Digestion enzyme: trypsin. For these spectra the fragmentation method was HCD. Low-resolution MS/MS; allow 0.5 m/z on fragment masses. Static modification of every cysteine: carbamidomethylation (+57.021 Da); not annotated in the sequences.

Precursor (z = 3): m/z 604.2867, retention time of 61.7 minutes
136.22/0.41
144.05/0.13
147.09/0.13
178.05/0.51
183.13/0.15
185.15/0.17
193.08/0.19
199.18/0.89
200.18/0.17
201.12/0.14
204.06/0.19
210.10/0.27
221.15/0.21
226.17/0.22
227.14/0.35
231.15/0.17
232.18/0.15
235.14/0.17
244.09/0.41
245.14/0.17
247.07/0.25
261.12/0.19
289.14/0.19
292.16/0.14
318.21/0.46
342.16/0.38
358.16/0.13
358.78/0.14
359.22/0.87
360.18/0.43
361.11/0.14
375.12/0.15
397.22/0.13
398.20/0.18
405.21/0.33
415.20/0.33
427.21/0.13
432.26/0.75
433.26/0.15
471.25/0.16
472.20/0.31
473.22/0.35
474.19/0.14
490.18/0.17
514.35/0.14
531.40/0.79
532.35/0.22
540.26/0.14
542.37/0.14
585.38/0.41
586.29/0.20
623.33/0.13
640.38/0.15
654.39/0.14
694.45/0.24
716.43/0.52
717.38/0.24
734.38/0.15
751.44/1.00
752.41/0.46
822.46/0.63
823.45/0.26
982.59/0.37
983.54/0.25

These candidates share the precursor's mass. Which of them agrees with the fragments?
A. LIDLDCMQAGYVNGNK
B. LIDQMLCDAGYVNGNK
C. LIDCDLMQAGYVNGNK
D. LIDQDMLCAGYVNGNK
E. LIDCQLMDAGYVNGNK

Candidate D.

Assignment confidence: 99%
Marked peaks: 147.09 = y1, 261.12 = y2, 318.21 = y3, 432.26 = y4, 531.40 = y5, 694.45 = y6, 751.44 = y7, 822.46 = y8, 982.59 = y9, 227.14 = b2, 342.16 = b3, 585.38 = b5, 716.43 = b6, 514.35 = y5-NH3, 734.38 = y7-NH3, 199.18 = a2, 136.22 = imm Y, 433.26 = y4 M+1, 532.35 = y5 M+1, 586.29 = b5 M+1, 717.38 = b6 M+1, 752.41 = y7 M+1, 823.45 = y8 M+1, 983.54 = y9 M+1